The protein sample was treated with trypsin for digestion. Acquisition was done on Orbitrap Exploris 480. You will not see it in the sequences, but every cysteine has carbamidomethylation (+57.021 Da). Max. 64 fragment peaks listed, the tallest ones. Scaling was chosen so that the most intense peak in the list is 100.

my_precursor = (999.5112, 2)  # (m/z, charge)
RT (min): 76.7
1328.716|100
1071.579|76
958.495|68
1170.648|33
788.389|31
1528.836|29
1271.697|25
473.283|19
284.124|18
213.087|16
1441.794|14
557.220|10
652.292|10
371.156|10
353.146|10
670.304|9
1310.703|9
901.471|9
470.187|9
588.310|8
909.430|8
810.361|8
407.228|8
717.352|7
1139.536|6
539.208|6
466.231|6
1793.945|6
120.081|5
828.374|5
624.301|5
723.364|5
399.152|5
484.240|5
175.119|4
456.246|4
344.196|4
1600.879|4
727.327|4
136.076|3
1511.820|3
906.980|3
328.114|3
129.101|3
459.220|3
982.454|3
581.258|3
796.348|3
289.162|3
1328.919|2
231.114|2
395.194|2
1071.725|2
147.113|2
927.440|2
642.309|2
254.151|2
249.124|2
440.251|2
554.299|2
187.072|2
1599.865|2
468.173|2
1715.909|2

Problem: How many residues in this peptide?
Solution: The peptide is 20 residues long.

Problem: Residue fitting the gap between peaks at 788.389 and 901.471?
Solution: A difference of 113.082 is observed; it matches leucine or isoleucine (L/I), residue mass 113.084.

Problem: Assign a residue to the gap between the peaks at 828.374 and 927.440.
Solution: The difference is 99.066, which corresponds to valine (V), residue mass 99.068.

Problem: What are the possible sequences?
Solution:
- ADPDASLGTVLGIAEDALNR (99%)

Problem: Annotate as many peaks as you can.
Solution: y1 175.119 | y2 289.162 | y4 473.283 | y5 588.310 | y6 717.352 | y7 788.389 | y8 901.471 | y9 958.495 | y10 1071.579 | y11 1170.648 | y12 1271.697 | y13 1328.716 | y14 1441.794 | y15 1528.836 | y16 1599.865 | b2 187.072 | b3 284.124 | b4 399.152 | b5 470.187 | b6 557.220 | b7 670.304 | b8 727.327 | b9 828.374 | b10 927.440 | y13-H2O 1310.703 | y18-H2O 1793.945 | b6-H2O 539.208 | b7-H2O 652.292 | b9-H2O 810.361 | b10-H2O 909.430 | a4 371.156 | a7 642.309 | DP internal 213.087 | DPD internal 328.114 | PDASL internal 484.240

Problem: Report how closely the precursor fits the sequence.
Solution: The mass error is +0.6 ppm, as the calculated m/z is 999.5106.